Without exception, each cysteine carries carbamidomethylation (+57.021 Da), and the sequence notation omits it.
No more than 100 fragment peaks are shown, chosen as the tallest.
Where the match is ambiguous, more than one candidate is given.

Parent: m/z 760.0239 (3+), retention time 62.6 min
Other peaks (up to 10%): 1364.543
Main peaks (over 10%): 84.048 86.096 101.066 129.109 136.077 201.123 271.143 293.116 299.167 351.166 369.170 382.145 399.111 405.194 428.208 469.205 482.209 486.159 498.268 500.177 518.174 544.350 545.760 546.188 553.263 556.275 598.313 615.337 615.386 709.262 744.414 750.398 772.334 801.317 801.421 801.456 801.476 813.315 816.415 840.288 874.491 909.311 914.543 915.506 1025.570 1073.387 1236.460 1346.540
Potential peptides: {"EDDGFYMSAGYQIGEAAQVVK": "fairly high"}
Mods: none | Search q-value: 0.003 | Precursor neutral mass: 2277.050 Da | Specificity: one end was not made by the enzyme | Residues whose order the peaks leave open: E1-G10, A17-K21
Fragment ions:
y5: 544.350
y6: 615.386
y7: 744.414
y8: 801.456
y9: 914.543
b10: 1073.387
b11: 1236.460
b12: 1364.543
y10-NH3: 1025.570
b4-H2O: 399.111
b5-H2O: 546.188
b6-H2O: 709.262
b7-H2O: 840.288
int(AAQ): 271.143
int(YMS): 382.145
immonium L/I: 86.096
immonium Y: 136.077

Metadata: The sample: organism: Helicobacter pylori. Proteolytic enzyme: trypsin.